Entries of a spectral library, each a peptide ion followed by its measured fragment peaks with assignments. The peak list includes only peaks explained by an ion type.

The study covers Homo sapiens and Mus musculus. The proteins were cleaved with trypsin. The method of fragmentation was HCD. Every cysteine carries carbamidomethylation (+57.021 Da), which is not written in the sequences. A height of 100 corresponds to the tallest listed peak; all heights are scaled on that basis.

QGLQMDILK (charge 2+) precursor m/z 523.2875
129.102 / 77 <y1-H2O>
130.086 / 58 <y1-NH3>
147.113 / 100 <y1>
158.092 / 11 <a2>
168.077 / 18 <b2-H2O>
169.061 / 16 <b2-NH3>
186.088 / 27 <b2>
242.151 / 12 <internal LQ>
247.076 / 7 <internal MD>
260.197 / 53 <y2>
282.144 / 23 <b3-NH3>
299.172 / 29 <b3>
360.159 / 17 <internal MDI>
365.201 / 13 <y6-H2O 2+>
373.283 / 24 <y3>
410.204 / 26 <b4-NH3>
488.219 / 12 <internal LQMD>
488.308 / 29 <y4>
514.283 / 96 <precursor-H2O 2+>
541.244 / 8 <b5-NH3>
619.348 / 72 <y5>
655.285 / 71 <b6-H2O>
656.275 / 21 <b6-NH3>
729.395 / 10 <y6-H2O>
730.380 / 71 <y6-NH3>
747.405 / 42 <y6>
768.370 / 47 <b7-H2O>
860.496 / 22 <y7>
881.452 / 23 <b8-H2O>
917.512 / 30 <y8>
P(correct): 99%

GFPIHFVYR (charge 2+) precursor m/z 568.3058
110.071 / 48 <immonium H>
112.087 / 5 <immonium R-NH3>
120.081 / 58 <immonium F>
136.076 / 26 <immonium Y>
175.119 / 23 <y1>
177.102 / 56 <a2>
183.149 / 43 <internal PI-CO>
205.097 / 10 <b2>
211.143 / 12 <internal PI>
285.134 / 5 <internal HF>
302.150 / 11 <b3>
338.185 / 5 <y2>
348.201 / 10 <internal PIH>
361.193 / 93 <y5 2+>
417.734 / 8 <y6 2+>
437.252 / 15 <y3>
466.261 / 63 <y7 2+>
584.319 / 52 <y4>
721.378 / 100 <y5>
834.460 / 32 <y6>
931.514 / 75 <y7>
P(correct): 99%

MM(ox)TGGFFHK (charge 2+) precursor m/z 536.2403
110.071 / 96 <immonium H>
120.081 / 23 <immonium F>
129.102 / 58 <y1-H2O>
130.086 / 27 <y1-NH3>
147.113 / 50 <y1>
266.161 / 17 <y2-H2O>
279.081 / 25 <b2>
284.171 / 33 <y2>
461.716 / 11 <y8-H2O 2+>
470.718 / 10 <y8 2+>
504.242 / 15 <precursor-CH4SO 2+>
692.354 / 40 <y6>
775.388 / 16 <y7-H2O>
793.399 / 100 <y7>
876.438 / 13 <y8-CH4SO>
922.430 / 11 <y8-H2O>
940.439 / 18 <y8>
P(correct): 99%